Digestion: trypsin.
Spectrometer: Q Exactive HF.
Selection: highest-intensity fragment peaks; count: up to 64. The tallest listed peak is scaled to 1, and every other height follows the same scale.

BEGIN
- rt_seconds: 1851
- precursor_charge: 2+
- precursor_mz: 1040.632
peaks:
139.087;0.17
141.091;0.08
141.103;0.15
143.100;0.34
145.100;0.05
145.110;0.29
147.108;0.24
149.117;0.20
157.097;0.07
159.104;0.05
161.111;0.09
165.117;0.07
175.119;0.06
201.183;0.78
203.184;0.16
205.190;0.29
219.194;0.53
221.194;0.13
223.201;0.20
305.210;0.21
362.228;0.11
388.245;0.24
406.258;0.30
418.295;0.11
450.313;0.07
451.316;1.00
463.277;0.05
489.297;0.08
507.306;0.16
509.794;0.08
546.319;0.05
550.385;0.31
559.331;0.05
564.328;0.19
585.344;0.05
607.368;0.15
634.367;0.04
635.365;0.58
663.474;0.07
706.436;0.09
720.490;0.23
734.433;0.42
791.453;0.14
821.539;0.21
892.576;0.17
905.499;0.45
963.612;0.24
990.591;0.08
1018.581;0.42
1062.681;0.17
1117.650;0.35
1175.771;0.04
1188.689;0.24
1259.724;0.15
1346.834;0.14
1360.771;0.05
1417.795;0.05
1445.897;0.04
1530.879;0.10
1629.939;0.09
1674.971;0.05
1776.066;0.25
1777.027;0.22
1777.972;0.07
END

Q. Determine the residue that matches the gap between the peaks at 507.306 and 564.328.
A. Gap: 57.022 | Match: glycine (G) | Residue mass: 57.021

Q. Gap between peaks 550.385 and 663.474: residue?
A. The gap is 113.089, which matches leucine or isoleucine (L/I), residue mass 113.084.

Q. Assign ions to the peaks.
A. [(157.097, "int VG"), (305.210, "cleaved tag"), (406.258, "b1"), (451.316, "y1"), (489.297, "b2-H2O"), (507.306, "b2"), (546.319, "b3-H2O"), (550.385, "y2"), (564.328, "b3"), (607.368, "a4"), (635.365, "b4"), (663.474, "y3"), (706.436, "a5"), (720.490, "y4"), (734.433, "b5"), (791.453, "b6"), (821.539, "y5"), (892.576, "y6"), (905.499, "b7"), (963.612, "y7"), (990.591, "a8"), (1018.581, "b8"), (1062.681, "y8"), (1117.650, "b9"), (1175.771, "y9"), (1188.689, "b10"), (1259.724, "b11"), (1346.834, "y11"), (1360.771, "b12"), (1417.795, "b13"), (1445.897, "y12"), (1530.879, "b14"), (1629.939, "b15")]

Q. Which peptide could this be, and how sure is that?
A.
- [iTRAQ8plex]-TTGAVGNIVAATGLVK[iTRAQ8plex]	very strong, 99%

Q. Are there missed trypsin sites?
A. There are none.

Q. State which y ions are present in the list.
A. y1, y2, y3, y4, y5, y6, y7, y8, y9, y11 and y12.

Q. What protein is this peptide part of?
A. Beta-synuclein (A0A3Q1EPJ9), residues 97 to 112; number of other genes with the same peptide: 1.